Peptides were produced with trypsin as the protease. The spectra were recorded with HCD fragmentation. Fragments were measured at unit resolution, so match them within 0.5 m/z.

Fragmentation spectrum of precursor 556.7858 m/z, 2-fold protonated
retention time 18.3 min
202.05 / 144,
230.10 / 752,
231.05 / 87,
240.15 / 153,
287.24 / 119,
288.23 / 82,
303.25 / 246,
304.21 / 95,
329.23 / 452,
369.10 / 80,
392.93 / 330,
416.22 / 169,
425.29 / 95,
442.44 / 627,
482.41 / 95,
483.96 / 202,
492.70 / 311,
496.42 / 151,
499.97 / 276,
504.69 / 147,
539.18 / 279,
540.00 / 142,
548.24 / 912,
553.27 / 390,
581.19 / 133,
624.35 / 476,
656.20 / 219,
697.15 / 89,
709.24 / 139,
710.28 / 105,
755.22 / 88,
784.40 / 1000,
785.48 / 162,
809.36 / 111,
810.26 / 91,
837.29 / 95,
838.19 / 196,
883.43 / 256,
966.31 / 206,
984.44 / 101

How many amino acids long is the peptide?
The peptide is 9 residues long.

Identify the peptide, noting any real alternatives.
NDVC[Carbamidomethyl]AHIRK
Confidence: near certain, 99%

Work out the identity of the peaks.
303.25 [y(2)], 416.22 [y(3)], 553.27 [y(4)], 624.35 [y(5)], 784.40 [y(6)], 392.93 [y(6)++], 883.43 [y(7)], 442.44 [y(7)++], 499.97 [y(8)++], 230.10 [b(2)], 329.23 [b(3)], 697.15 [b(6)], 966.31 [b(8)], 202.05 [a(2)], 785.48 [y(6) 13C]

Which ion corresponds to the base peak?
The signal at m/z 784.40 is annotated y(6): the last 6 residues (CAHIRK), charge 1+.

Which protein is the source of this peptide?
Triosephosphate isomerase (tpiA, P27876), residues 184 to 192.

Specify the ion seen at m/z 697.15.
At m/z 697.15: b(6), corresponding to the first 6 residues (NDVCAH), charge 1+.

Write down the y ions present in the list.
y2, y3, y4, y5, y6, y7 and y8.